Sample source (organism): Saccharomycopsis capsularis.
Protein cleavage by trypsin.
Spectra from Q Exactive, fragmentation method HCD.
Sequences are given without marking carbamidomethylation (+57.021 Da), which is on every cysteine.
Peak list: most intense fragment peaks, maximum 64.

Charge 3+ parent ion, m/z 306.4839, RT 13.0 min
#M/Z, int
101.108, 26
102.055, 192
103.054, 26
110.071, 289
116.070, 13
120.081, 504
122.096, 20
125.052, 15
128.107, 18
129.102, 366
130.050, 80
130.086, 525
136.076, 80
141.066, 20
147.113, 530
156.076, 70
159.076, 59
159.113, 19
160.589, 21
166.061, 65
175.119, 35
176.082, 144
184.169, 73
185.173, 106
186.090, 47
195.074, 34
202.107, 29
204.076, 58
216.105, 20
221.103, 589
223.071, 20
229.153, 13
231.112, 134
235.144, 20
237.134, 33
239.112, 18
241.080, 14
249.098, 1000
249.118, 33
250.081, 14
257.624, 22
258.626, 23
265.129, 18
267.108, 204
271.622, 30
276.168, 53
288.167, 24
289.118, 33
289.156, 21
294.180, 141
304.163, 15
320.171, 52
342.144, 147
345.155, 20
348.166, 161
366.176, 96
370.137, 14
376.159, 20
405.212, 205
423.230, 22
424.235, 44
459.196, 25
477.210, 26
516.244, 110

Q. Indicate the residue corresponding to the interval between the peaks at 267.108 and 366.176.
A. The gap is 99.068, which matches valine (V), residue mass 99.068.

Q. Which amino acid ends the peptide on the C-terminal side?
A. Lysine [K].

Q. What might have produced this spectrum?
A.
- EHVEEFK (confidence 95%)

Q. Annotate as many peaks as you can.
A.
y1 147.113
y2 294.180
b2 267.108
b3 366.176
y1-H2O 129.102
y1-NH3 130.086
y2-H2O 276.168
y3-H2O 405.212
b2-H2O 249.098
b2-H2O++ 125.052
b3-H2O 348.166
b4-H2O 477.210
a1 102.055
a2 239.112
int HV 237.134
imm(K) 101.108
imm(H) 110.071
imm(F) 120.081